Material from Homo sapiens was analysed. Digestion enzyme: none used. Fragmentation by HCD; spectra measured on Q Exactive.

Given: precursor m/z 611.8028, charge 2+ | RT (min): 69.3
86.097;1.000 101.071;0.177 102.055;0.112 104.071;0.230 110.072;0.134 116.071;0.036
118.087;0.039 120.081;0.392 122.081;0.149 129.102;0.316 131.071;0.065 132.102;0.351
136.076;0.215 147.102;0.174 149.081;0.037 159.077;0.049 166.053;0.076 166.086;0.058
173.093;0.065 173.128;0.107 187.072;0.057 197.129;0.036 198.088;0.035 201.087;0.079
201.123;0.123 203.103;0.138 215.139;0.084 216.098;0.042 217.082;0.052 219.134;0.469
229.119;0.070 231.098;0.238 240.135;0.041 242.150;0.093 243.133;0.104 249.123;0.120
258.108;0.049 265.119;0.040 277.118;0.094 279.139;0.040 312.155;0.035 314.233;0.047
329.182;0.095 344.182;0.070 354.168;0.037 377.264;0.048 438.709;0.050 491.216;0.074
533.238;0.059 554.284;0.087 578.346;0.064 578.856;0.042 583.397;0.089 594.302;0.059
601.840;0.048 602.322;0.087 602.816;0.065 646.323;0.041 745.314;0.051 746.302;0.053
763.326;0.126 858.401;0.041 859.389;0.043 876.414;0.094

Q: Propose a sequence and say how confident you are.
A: TELM(ox)TGNIQSL - 99%

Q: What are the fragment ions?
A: 86.097 (imm(L/I)) | 101.071 (imm(Q)) | 102.055 (imm(E)) | 132.102 (y1+) | 159.077 (internal-TG) | 198.088 (internal-QS-H2O) | 201.123 (y2-H2O+) | 203.103 (a2+) | 215.139 (internal-EL-CO) | 216.098 (internal-QS) | 219.134 (y2+) | 231.098 (b2+) | 242.150 (internal-IQ) | 243.133 (internal-EL) | 329.182 (y3-H2O+) | 344.182 (b3+) | 491.216 (b4+) | 745.314 (b7-H2O+) | 746.302 (b7-NH3+) | 763.326 (b7+) | 858.401 (b8-H2O+) | 859.389 (b8-NH3+) | 876.414 (b8+)